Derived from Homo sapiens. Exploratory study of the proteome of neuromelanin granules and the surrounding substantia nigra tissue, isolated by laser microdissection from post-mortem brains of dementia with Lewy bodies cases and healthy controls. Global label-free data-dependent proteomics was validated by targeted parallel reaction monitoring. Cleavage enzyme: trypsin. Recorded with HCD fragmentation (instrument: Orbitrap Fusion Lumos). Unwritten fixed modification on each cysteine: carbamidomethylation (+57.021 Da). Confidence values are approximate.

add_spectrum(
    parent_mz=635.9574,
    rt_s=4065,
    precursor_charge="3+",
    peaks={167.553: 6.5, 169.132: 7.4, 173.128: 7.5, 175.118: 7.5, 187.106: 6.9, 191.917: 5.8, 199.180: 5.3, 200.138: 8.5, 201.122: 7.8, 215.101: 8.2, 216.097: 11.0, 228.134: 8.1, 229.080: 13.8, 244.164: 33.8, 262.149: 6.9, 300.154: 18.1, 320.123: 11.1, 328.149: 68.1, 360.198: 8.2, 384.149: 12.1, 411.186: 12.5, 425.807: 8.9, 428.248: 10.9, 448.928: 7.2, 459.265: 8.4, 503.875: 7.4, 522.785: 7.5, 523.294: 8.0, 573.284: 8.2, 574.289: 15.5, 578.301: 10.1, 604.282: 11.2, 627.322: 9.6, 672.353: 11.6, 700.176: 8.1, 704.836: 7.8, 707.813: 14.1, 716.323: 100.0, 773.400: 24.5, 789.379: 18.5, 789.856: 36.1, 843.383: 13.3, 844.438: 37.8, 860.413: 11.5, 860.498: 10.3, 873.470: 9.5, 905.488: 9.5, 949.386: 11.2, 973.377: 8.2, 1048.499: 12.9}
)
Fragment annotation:
175.12 y(1) +R
360.20 y(3) +AN
459.27 y(4) +V
574.29 y(5) +D
789.38 y(7) +SQ
860.41 y(8) +A
1048.50 y(10) +ST
716.32 y(14)^2
789.86 y(15)^2 +F
229.08 b(2) +[Acetyl]-AD
328.15 b(3) +V
843.38 y(8)-NH3
707.81 y(14)-NH3^2
300.15 a(3)
187.11 int. DV-CO
215.10 int. DV
216.10 int. SQ
384.15 int. PGND
Proposed peptide: [Acetyl]-ADVFPGNDSTASQDVANR (near certain)
Mods: acetylation on the N-terminus
Chemical formula: C78H120N24O32
Calculated mass: 1904.8500 Da
Mass error: +0.2 ppm
Matched intensity: 52%
Protein: Protein kinase C alpha type (PRKCA, P17252)
Location: 2-19
Organism: Homo sapiens
Observed mass: 1904.850 Da
Stretches of unproven order: A1-D2, P5-D8, S9-T10, S12-Q13, A16-N17